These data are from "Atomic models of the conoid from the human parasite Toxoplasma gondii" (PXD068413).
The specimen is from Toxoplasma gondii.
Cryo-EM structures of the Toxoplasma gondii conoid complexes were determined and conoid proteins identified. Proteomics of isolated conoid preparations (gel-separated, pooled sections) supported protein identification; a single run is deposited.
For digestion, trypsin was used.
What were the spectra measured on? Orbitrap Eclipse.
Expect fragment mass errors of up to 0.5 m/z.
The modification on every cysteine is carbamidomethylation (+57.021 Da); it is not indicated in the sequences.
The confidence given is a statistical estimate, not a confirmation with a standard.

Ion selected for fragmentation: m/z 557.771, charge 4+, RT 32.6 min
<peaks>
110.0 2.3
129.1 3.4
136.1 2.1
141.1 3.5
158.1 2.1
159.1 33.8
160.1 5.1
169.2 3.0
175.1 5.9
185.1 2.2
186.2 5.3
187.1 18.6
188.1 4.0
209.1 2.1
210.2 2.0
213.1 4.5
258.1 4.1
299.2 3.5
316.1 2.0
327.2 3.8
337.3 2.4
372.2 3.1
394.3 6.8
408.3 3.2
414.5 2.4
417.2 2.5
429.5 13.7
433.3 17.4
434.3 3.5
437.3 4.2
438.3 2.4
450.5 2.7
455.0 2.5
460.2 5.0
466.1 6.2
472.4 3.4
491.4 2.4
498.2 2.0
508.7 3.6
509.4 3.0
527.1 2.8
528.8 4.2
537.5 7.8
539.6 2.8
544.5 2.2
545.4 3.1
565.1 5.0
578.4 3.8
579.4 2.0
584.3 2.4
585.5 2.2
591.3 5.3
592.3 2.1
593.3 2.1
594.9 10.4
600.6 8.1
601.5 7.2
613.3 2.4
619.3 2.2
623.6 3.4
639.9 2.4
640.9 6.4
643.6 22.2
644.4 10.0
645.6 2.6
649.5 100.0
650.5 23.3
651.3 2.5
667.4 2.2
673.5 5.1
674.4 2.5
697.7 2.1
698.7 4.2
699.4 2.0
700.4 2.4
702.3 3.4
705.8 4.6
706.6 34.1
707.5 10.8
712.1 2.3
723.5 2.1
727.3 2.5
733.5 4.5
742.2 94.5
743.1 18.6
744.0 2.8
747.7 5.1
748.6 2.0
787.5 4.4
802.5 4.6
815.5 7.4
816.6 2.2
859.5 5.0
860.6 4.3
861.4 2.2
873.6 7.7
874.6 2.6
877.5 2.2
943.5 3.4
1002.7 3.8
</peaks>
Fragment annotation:
y3 417.2
y4 545.4
y6 673.5
y7 802.5
y8 873.6
y9 1002.7
y11++ 594.9
y12++ 643.6
y12+++ 429.5
b2 213.1
b6 702.3
b7 815.5
b8 943.5
y6 M+1 674.4
b7 M+1 816.6
y8 M+1 874.6
Leading candidate: DPM(ox)REGLQPDAEAEGAKIER (high)
PTMs: oxidation on M3
Explained intensity: 14%
Backbone bonds with an ion: 11 of 19
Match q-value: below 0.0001
Taxon: Toxoplasma gondii